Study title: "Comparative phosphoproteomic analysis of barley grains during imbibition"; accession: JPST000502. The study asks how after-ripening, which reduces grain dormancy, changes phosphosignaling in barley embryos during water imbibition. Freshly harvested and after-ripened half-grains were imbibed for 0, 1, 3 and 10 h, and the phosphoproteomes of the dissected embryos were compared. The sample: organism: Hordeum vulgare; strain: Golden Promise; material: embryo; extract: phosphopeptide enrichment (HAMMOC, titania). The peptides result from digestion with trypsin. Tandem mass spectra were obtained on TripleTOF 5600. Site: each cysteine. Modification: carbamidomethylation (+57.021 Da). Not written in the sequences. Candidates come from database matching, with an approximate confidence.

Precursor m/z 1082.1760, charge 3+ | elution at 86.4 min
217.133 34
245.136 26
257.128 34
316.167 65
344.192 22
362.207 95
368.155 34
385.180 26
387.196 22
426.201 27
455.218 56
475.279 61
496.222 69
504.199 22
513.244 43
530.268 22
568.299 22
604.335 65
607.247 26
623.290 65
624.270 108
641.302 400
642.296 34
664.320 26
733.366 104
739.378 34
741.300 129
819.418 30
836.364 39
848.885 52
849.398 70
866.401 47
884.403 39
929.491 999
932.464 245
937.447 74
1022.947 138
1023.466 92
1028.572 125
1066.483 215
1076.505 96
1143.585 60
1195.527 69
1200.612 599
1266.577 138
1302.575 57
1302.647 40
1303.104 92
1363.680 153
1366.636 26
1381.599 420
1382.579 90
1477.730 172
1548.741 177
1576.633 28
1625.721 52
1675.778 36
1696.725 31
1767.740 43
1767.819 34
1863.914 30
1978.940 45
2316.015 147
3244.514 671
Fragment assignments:
  257.13 b2
  316.17 internal PFA
  344.19 y3-H2O
  362.21 y3
  368.16 b3-NH3
  385.18 b3
  426.20 internal PQAE
  475.28 y4
  496.22 b4-NH3
  513.24 b4
  568.30 internal PVEEI
  604.34 y5
  623.29 b5-H2O
  624.27 b5-NH3
  641.30 b5
  733.37 y6
  849.40 b7-NH3
  866.40 b7
  929.49 y8
  932.46 y17^2+
  937.45 b8
  1028.57 y9
  1066.48 b9
  1076.51 p-NH3^3+
  1143.59 y10
  1195.53 b10
  1200.61 y11
  1266.58 b11
  1363.68 y12
  1366.64 y25^2+
  1381.60 b12
  1477.73 y13
  1548.74 y14
  1625.72 b14
  1696.73 b15
  1767.82 b16
  1863.91 y17
  1978.94 y18
  2316.02 b21
  3244.51 p
Match: QQQQQPQAEEADPFAANYGDVPVEEIQSK
Assignment confidence: 0.99
Other contenders: none in contention
PTMs: none
Formula: C139H210N38O52
Monoisotopic mass: 3243.4956 Da
Mass error: +3.2 ppm
Share of listed intensity explained: 83%
Backbone bonds with an ion: 22 of 28
Order not fixed by the main ion series: P6-Q7, P13-F14, P22-V23, Q27-K29